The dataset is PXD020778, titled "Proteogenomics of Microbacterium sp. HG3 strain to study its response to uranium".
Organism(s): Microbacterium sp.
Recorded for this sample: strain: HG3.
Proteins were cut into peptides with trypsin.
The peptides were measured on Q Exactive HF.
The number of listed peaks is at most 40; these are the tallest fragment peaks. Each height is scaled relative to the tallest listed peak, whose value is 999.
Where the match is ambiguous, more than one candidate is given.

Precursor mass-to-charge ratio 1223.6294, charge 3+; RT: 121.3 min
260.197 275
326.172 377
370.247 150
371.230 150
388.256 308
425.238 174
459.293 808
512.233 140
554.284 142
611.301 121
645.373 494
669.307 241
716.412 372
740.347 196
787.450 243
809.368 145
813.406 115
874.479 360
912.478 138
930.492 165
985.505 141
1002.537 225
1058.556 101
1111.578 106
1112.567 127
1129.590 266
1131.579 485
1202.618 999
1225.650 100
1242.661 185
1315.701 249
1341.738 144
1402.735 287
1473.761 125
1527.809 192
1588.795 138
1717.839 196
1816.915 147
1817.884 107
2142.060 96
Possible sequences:
* SLLSANSSAVQAIVGEPEVVEDASIAEQSAAWAQLK | 0.99
PTMs: none | Elemental formula: C159H258N42O57 | Mass error: +2.3 ppm | Explained intensity: 93% | Bond coverage: 22 of 35 | Observed mass: 3667.866 Da | Order not shown by the fragments: S1-V10, G15-E16, P17-V19, L35-K36
Annotated peaks:
260.20 → y2
326.17 → int. PEV
370.25 → y3-H2O
371.23 → y3-NH3
388.26 → y3
425.24 → int. PEVV
459.29 → y4
554.28 → int. PEVVE
645.37 → y5
669.31 → int. PEVVED
716.41 → y6
787.45 → y7
813.41 → b9-H2O
874.48 → y8
912.48 → b10-H2O
930.49 → b10
985.51 → y9-NH3
1002.54 → y9
1058.56 → b11
1111.58 → b12-H2O
1112.57 → b12-NH3
1129.59 → b12
1131.58 → y10
1202.62 → y11
1225.65 → b13-NH3
1242.66 → b13
1315.70 → y12
1341.74 → b14
1402.74 → y13
1473.76 → y14
1527.81 → b16
1588.80 → y15
1717.84 → y16
1816.92 → y17
2142.06 → y20